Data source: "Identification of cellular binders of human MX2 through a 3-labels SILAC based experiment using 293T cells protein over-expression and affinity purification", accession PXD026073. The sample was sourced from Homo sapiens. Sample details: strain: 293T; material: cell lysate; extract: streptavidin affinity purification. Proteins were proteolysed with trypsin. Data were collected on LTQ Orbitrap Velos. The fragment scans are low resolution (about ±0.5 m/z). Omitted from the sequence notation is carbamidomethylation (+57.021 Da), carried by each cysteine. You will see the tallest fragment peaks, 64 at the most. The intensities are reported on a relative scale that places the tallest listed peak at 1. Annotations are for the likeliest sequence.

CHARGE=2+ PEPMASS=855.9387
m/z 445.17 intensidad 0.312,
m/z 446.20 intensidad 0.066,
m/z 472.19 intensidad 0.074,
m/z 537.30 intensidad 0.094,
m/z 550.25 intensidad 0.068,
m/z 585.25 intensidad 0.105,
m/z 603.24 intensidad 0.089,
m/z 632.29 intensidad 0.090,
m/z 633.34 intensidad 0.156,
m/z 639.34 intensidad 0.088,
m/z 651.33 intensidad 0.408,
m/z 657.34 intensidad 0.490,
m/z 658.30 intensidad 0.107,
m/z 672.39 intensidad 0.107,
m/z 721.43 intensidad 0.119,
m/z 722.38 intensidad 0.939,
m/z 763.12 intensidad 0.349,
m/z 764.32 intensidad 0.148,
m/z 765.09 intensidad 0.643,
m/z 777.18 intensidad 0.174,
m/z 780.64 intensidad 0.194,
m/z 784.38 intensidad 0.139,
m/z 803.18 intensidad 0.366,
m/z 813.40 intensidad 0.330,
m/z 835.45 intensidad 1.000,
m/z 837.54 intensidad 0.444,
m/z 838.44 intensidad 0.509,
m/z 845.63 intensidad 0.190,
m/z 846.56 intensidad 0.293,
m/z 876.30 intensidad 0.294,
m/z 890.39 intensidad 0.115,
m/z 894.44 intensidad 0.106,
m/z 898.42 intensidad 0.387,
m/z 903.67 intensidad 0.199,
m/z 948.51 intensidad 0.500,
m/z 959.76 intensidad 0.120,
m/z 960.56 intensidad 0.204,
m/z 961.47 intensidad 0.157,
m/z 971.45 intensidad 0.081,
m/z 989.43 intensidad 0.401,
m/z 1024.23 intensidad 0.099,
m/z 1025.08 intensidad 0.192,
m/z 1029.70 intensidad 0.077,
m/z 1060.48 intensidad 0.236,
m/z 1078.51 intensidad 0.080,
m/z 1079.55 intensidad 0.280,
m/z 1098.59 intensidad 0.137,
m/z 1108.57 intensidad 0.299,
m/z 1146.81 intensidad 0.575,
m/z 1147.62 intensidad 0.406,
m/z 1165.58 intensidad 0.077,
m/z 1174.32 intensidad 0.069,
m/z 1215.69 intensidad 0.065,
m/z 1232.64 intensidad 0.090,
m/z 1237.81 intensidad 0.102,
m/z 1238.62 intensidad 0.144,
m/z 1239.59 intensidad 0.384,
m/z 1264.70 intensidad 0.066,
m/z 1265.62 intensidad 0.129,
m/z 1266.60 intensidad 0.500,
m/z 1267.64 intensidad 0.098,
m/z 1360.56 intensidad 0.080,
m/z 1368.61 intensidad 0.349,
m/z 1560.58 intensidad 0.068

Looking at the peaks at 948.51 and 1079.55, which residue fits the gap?
Difference 131.04, in line with methionine (M) (residue mass 131.04).

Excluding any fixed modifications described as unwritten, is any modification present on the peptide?
Yes, it bears a SILAC label on K16.

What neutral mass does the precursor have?
In daltons, 1709.863, from (m/z − 1.00728) × 2.

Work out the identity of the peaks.
537.30 (y5), 651.33 (y6 +N), 722.38 (y7 +A), 835.45 (y8 +I), 948.51 (y9 +I), 1079.55 (y10 +M), 1239.59 (y11 +C), 1368.61 (y12 +E), 472.19 (b5), 632.29 (b6 +C), 876.30 (b8 +MI), 989.43 (b9 +I), 1060.48 (b10 +A), 1174.32 (b11 +N), 1360.56 (b13 +DA), 1560.58 (b15 +TV), 633.34 (y6-H2O), 971.45 (b9-H2O), 763.12 (b7 or y14^2+)

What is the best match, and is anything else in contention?
#1 VSGVECMIIANDATVK[Label:2H(4)] (prob. 0.99)

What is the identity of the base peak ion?
The signal at m/z 835.45 is annotated y8: the last 8 residues (IANDATVK), charge 1+.

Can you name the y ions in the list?
y5, y6, y7, y8, y9, y10, y11 and y12.